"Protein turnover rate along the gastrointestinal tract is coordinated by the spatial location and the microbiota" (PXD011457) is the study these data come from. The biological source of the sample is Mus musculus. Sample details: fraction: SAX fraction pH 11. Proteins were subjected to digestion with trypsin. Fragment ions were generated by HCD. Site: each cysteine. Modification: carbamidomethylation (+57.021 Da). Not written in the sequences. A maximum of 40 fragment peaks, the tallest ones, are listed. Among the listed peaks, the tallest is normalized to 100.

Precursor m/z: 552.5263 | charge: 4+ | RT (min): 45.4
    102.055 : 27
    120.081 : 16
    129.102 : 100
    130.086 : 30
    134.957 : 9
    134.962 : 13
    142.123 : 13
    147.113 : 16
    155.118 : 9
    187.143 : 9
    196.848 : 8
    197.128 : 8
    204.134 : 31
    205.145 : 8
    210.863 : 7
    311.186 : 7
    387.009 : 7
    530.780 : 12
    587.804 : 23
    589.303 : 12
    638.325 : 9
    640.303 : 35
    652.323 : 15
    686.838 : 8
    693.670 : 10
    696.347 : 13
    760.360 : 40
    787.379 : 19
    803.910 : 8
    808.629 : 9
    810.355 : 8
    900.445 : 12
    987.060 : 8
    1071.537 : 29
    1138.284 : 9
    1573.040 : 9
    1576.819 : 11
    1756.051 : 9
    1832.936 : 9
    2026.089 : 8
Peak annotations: 102.06: imm(E), 120.08: imm(F), 129.10: y1-H2O, 130.09: y1-NH3, 147.11: y1, 530.78: b8++, 587.80: b9++, 589.30: y5, 652.32: b10++, 686.84: b11-H2O++, 760.36: b12++
Potential peptides:
- VMCRFRPLNESEVNRGDK	90%
PTMs: only the fixed ones
Chemical formula: C91H151N31O29S2
Calculated mass: 2206.0735 Da
From protein: Kinesin-1 heavy chain (Kif5b, Q61768)
Species: Mus musculus
Neutral mass: 2206.076 Da
Residues the ladder does not order: V1-L8, S11-E12, N14-D17